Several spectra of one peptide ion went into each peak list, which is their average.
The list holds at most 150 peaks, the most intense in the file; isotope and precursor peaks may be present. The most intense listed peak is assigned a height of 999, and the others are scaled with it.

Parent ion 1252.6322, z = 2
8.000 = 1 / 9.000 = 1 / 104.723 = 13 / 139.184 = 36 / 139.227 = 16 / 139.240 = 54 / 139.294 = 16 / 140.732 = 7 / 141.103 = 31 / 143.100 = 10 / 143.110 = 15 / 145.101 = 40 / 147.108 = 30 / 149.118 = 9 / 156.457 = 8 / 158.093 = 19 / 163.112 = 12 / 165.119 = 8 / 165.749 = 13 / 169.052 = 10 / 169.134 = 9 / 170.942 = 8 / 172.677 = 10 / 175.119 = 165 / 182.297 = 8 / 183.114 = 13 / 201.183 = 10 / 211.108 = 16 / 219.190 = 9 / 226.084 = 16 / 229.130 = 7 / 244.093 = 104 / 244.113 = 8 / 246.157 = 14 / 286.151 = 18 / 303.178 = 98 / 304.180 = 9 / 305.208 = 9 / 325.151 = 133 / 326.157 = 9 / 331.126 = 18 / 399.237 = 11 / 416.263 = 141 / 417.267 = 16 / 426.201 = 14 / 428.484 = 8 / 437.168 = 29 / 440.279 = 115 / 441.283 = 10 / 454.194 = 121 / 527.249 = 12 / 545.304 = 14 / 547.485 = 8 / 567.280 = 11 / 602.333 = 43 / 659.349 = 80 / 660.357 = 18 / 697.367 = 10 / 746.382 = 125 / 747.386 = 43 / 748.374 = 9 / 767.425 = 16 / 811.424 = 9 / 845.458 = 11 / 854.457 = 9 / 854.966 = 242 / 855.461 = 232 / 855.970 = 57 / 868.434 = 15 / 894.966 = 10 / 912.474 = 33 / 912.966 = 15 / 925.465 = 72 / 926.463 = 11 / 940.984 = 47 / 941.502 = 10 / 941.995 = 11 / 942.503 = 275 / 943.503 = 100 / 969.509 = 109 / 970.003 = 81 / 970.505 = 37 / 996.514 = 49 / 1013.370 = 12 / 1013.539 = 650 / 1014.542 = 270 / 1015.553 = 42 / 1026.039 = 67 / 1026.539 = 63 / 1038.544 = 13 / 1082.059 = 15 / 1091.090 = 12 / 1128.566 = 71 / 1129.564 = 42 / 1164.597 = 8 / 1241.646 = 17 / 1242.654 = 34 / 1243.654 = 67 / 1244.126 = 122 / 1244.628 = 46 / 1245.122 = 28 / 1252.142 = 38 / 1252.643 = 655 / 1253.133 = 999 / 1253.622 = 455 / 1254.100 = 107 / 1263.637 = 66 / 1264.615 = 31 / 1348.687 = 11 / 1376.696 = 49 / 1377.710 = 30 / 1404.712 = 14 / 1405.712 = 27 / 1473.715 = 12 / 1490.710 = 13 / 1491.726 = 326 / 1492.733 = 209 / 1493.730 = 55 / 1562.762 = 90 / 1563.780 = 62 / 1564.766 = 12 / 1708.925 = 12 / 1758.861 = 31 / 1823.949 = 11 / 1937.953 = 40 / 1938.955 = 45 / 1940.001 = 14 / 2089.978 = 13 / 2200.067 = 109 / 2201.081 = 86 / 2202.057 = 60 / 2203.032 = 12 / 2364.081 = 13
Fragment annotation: y1 (175.119) | y2 (246.157) | y3 (303.178) | y4 (416.263) | y5 (545.304) | y6 (602.333) | y7 (659.349) | y8 (746.382) | y9 (845.458) | y10 (942.503) | y11 (1013.539) | y12 (1128.566) | y13 (1241.646) | y14 (1404.712) | b10 (1376.696) | b11 (1491.726) | b12 (1562.762) | y1-NH3 (158.093) | y2-NH3 (229.130) | y3-NH3 (286.151) | y4-NH3 (399.237) | y10-NH3 (925.465) | y11-NH3 (996.514) | b5-NH3 (854.457) | b11-H2O (1473.715) | precursor-NH3++ (1244.126) | precursor++ (1252.643) | internal NE-H2O (226.084) | internal NE (244.093) | internal SGGE (331.126) | internal PVSGGE (527.249) | whole tag (305.208) | y3 isotope (304.180) | y4 isotope (417.267) | y7 isotope (660.357) | y8 isotope (747.386) | y10-NH3 isotope (926.463) | y10 isotope (943.503) | y11 isotope (1014.542) | y11 2nd isotope (1015.553) | y12 isotope (1129.564) | precursor-NH3++ isotope (1244.628) | precursor-NH3++ 2nd isotope (1245.122) | precursor++ isotope (1253.133) | precursor++ 2nd isotope (1253.622) | b10 isotope (1377.710) | b11 isotope (1492.733) | b11 2nd isotope (1493.730) | b12 isotope (1563.780) | b12 2nd isotope (1564.766)
Match: [+304.2054]-Q[-17.0265]VNELGGDYLDAPVSGGEIGAR
Conf.: 0.99
Modified residues: an iTRAQ 8-plex tag on the N-terminus and cyclisation to pyroglutamate on Q1 | Molecular formula: C101[13C]7H170N29[15N]O38 | Matched intensity: 67% | Cleavages seen: 14 of 21 | Species: Escherichia coli

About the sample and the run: Organism: Escherichia coli. Fragmentation technique: HCD.